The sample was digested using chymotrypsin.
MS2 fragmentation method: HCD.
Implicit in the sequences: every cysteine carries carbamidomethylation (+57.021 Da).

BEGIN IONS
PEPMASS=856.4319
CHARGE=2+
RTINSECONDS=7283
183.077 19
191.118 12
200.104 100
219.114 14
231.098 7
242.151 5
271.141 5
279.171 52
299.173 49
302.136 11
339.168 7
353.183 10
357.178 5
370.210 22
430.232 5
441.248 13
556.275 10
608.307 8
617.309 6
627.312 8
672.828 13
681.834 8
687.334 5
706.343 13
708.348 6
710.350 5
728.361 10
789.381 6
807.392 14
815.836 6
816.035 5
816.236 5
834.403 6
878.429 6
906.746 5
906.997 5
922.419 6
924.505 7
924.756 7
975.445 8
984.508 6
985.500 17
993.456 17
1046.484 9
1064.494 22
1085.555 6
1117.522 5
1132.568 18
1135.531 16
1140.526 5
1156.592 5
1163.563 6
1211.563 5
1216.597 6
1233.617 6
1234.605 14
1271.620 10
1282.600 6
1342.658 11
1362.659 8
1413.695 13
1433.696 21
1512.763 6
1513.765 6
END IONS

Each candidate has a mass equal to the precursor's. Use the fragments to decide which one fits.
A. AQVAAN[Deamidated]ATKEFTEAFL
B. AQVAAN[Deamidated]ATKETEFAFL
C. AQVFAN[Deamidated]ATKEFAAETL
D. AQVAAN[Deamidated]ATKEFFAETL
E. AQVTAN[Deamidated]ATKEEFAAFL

The peptide is AQVAAN[Deamidated]ATKEFTEAFL (A).

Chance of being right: 0.99
Fragment annotation: 183.077 b(2)-NH3, 191.118 int AF-CO, 200.104 b(2), 219.114 int AF, 231.098 int TE, 242.151 int VAA, 279.171 y(2), 299.173 b(3), 302.136 int TEA, 353.183 b(4)-NH3, 357.178 int VAAN[Deamidated], 370.210 b(4), 430.232 int ATKE, 441.248 b(5), 556.275 b(6), 608.307 b(12)-H2O++, 617.309 b(12)++, 627.312 b(7), 672.828 b(13)-H2O++, 681.834 b(13)++, 708.348 b(14)-H2O++, 710.350 b(8)-H2O, 728.361 b(8), 984.508 y(8), 985.500 b(10), 1085.555 y(9), 1132.568 b(11), 1156.592 y(10), 1216.597 b(12)-NH3, 1233.617 b(12), 1271.620 y(11), 1342.658 y(12), 1362.659 b(13), 1413.695 y(13), 1433.696 b(14), 1512.763 y(14), 1513.765 y(14) M+1